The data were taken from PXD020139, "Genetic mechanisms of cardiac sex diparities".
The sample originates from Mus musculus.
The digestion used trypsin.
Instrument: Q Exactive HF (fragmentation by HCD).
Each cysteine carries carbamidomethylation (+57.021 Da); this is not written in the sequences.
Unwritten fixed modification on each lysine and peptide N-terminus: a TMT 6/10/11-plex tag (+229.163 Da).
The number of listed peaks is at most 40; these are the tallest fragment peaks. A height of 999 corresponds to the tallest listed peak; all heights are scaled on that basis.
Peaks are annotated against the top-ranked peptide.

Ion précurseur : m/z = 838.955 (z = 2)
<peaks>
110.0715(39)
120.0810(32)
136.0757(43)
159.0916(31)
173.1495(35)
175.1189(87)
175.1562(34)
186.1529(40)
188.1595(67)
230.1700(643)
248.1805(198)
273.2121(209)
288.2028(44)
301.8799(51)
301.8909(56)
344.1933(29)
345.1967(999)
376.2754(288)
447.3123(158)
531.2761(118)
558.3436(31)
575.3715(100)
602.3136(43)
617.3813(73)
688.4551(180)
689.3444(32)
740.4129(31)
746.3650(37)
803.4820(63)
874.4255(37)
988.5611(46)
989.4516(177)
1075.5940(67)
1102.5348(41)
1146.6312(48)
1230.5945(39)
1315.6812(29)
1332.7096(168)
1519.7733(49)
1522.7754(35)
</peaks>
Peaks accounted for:
- W immonium, 159.09
- whole tag, 230.17
- b1, 345.20
- y1, 376.28
- y2, 447.31
- b2, 531.28
- y3-NH3, 558.34
- y3, 575.37
- b3, 602.31
- y4, 688.46
- b4, 689.34
- b5, 746.37
- y5, 803.48
- b6, 874.43
- y7, 988.56
- b7, 989.45
- y8, 1075.59
- b8, 1102.53
- y9, 1146.63
- b9, 1230.59
- y10-NH3, 1315.68
- y10, 1332.71
ID: N(deam)WASGQDLQAK
Probability: 99%
Alternatives: none
Formula: C68[13C]8H119N17[15N]2O23 | From protein: NADH dehydrogenase [ubiquinone] 1 alpha subcomplex subunit 7 (Ndufa7, Q9Z1P6) | Protein's organism: Mus musculus | Precursor neutral mass: 1675.895 Da